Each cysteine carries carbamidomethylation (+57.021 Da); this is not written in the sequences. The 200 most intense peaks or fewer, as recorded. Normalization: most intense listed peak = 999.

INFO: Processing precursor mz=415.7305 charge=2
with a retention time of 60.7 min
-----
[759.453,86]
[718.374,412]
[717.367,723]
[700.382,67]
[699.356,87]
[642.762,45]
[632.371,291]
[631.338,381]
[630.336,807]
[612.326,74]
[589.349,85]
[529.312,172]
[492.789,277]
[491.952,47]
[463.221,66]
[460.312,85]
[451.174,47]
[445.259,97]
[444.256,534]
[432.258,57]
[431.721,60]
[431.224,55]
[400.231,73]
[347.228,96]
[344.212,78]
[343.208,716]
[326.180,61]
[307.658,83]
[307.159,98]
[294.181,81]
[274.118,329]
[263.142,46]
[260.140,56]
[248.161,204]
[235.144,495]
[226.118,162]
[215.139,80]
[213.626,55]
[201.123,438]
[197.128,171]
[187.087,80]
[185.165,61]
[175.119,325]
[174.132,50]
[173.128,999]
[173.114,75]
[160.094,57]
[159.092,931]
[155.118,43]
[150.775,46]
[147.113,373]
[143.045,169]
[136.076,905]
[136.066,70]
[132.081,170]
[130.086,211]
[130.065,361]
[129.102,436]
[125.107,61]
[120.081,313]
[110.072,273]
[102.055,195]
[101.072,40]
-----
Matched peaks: y(1) +R 175.12, y(3) +PA 343.21, y(4) +T 444.26, y(5) +W 630.34, y(6) +S 717.37, b(2) +LS 201.12, y(3)-NH3 326.18, y(4)-H2O++ 213.63, y(5)-H2O 612.33, y(5)-NH3++ 307.16, y(6)-H2O 699.36, a(2) 173.13, internal-SW 274.12, immonium W 159.09, immonium W isotope 160.09, a(2) isotope 174.13, y(3) isotope 344.21, y(4) isotope 445.26, y(5) isotope 631.34, y(6) isotope 718.37
Possible identities: {"LSWTPAR": 0.98}
PTMs: none
Formula: C38H59N11O10
Calculated mass: 829.4446 Da
Mass error: +2.2 ppm
Matched intensity: 51%
Cleavages seen: 5 of 6
Measured neutral mass: 829.446 Da
Order not shown by the fragments: P5-A6

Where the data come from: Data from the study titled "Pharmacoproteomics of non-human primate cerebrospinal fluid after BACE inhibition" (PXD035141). The sample originates from Macaca mulatta. CSF (50 µL) digested with LysC and trypsin by FASP, desalted on C18 STAGE tips. 1 µg peptides on EASY-nLC 1000, 50 cm C18 column, 270 min gradient, Q Exactive, top 10 fragmentation, label-free quantification. Recorded for this sample: material: cerebrospinal fluid. Digested with trypsin. Data were collected with HCD fragmentation on Q Exactive.